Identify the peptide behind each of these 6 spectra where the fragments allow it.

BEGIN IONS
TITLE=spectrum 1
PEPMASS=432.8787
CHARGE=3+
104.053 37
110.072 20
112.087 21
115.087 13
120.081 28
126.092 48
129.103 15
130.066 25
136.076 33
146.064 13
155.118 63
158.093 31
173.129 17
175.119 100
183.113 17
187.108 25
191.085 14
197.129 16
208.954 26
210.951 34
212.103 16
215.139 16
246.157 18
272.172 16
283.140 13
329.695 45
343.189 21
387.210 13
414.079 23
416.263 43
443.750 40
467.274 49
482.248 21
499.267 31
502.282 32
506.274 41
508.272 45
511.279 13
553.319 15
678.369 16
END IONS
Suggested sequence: S[Phospho]LEIDRPVMR selected as M+1
Assignment confidence: 90%
Molecular formula: C51H91N16O19PS
Peak identities: Imm-M at 104.05 | Imm-R-NH3 at 112.09 | y1-NH3 at 158.09 | y1 at 175.12 | b2-H3PO4 at 183.11 | y5++ at 329.70 | y6++ at 387.21 | y7++ at 443.75 | y8-H2O++ at 499.27 | y4 at 502.28 | y8++ at 508.27

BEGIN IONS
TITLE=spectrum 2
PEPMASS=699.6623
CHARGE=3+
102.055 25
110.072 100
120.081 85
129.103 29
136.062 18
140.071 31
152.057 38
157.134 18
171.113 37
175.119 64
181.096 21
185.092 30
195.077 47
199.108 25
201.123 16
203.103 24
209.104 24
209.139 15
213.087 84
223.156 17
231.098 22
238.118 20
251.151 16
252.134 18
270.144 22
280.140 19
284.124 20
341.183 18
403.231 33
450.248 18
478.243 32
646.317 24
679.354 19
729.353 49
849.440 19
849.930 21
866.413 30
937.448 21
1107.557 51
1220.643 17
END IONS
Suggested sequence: ETAPTAAHIGLAHT[Phospho]QDVER
Assignment confidence: 99%
Molecular formula: C85H138N27O33P
Peak identities: a1 at 102.06 | Imm-H at 110.07 | int IG at 171.11 | y1 at 175.12 | int PT-H2O at 181.10 | int PT at 199.11 | a2 at 203.10 | int AH at 209.10 | b2-H2O at 213.09 | int HI-CO at 223.16 | b2 at 231.10 | int HI at 251.15 | int TAP-H2O at 252.13 | int TAP at 270.14 | int AAH at 280.14 | b3-H2O at 284.12 | int APTA at 341.18 | y3 at 403.23 | int PTAAH at 478.24 | y5 at 646.32 | y12-H3PO4++ at 679.35 | y6-H3PO4 at 729.35 | y16-H3PO4++ at 849.44 | y7-H3PO4 at 866.41 | y8-H3PO4 at 937.45 | y10-H3PO4 at 1107.56 | y11-H3PO4 at 1220.64

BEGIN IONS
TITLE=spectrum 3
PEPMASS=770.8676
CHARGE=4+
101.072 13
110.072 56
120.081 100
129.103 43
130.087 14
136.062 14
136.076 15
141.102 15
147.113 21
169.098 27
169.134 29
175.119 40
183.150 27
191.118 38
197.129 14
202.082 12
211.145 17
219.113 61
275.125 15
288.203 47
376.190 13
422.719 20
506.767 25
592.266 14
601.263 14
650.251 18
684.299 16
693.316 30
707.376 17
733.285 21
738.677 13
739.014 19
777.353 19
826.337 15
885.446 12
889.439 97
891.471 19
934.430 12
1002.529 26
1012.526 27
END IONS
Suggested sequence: SRRGS[Phospho]HATS[Phospho]GAAPSPAISNILPVTSESNR
Assignment confidence: 25%
Lower-ranked matches: SRRGS[Phospho]HAT[Phospho]SGAAPSPAISNILPVTSESNR - 15%; S[Phospho]RRGS[Phospho]HATSGAAPSPAISNILPVTSESNR - 15%; SRRGSHAT[Phospho]S[Phospho]GAAPSPAISNILPVTSESNR - 15%
Localization is not certain.
Peak identities under the best match: Imm-H at 110.07 | y1 at 175.12 | y3 at 376.19 | y5 at 592.27 | b12-H3PO4++ at 601.26 | b12++ at 650.25 | y6 at 693.32 | b14-H2O++ at 733.29 | b16-H3PO4++ at 777.35 | b16++ at 826.34 | y8 at 889.44 | y17++ at 891.47 | b19-H3PO4++ at 934.43 | y9 at 1002.53

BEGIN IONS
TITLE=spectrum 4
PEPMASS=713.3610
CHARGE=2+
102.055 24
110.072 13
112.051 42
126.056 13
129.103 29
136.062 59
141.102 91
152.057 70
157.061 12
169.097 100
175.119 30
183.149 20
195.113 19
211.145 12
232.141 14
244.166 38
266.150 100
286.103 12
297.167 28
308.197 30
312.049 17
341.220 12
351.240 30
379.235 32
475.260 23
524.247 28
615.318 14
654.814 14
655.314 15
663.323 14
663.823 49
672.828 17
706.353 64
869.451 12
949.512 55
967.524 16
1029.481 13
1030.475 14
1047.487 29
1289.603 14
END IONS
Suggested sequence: APPLPPTQAQT[Phospho]PK
Assignment confidence: 85%
Molecular formula: C61H101N16O21P
Peak identities: y1-H2O at 129.10 | a2 at 141.10 | b2 at 169.10 | int PL-CO at 183.15 | int PP at 195.11 | int PL at 211.15 | y2 at 244.17 | b3 at 266.15 | int PPL at 308.20 | a4 at 351.24 | b4 at 379.24 | y9-H3PO4++ at 475.26 | y9++ at 524.25 | y9-H3PO4 at 949.51 | y9-H2O at 1029.48 | y9 at 1047.49

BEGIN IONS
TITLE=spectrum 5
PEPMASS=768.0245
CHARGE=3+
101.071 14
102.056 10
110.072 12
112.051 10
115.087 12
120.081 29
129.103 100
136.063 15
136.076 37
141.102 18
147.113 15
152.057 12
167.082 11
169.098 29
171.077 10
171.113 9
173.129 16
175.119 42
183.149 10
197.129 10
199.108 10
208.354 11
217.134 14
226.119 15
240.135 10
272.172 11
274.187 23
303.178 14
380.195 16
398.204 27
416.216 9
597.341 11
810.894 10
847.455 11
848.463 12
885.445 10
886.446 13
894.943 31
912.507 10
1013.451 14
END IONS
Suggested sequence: ESKAPALAES[Phospho]PKTSYTEEQR
Assignment confidence: 85%
Molecular formula: C94H153N26O39P
Peak identities: Imm-Q at 101.07 | a1 at 102.06 | Imm-Y at 136.08 | y1 at 175.12 | int APA at 240.14 | y2 at 303.18 | b4-H2O at 398.20 | b4 at 416.22 | y14-H3PO4++ at 810.89 | y16-H3PO4++ at 894.94 | y8 at 1013.45

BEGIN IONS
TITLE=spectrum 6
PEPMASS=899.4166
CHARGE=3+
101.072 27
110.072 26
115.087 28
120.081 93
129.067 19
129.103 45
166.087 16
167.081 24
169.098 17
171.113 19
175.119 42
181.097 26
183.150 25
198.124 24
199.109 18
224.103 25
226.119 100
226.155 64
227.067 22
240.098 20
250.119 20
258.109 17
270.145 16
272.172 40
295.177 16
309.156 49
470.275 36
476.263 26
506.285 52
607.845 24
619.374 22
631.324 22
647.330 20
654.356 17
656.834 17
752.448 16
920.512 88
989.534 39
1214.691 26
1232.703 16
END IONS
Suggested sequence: S[Phospho]STPQMGGISGTSIPKS[Phospho]PGFLPHPR
Assignment confidence: 20%
Lower-ranked matches: SSTPQMGGISGTS[Phospho]IPKS[Phospho]PGFLPHPR - 20%; SST[Phospho]PQMGGISGTSIPKS[Phospho]PGFLPHPR - 20%; SSTPQMGGIS[Phospho]GTSIPKS[Phospho]PGFLPHPR - 15%
Localization is not certain.
Peak identities under the best match: Imm-Q at 101.07 | Imm-H at 110.07 | Imm-F at 120.08 | y1 at 175.12 | b3-H3PO4 at 258.11 | y2 at 272.17 | y4 at 506.29 | y11-H3PO4++ at 607.85 | y5 at 619.37 | y11++ at 656.83 | y8 at 920.51 | y9-H3PO4 at 989.53 | y11-H3PO4 at 1214.69

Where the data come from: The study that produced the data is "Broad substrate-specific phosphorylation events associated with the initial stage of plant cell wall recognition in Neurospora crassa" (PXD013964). Derived from Neurospora crassa. The sample: strain: FGSC 2489; genotype: wild type; medium: Vogel's salts, pre-grown on 2% sucrose; treatment: D-glucose; dose: 2 mM; time: 2 minute; extract: IMAC phosphopeptide enrichment. The proteins had been digested by trypsin. Instrument = Q Exactive.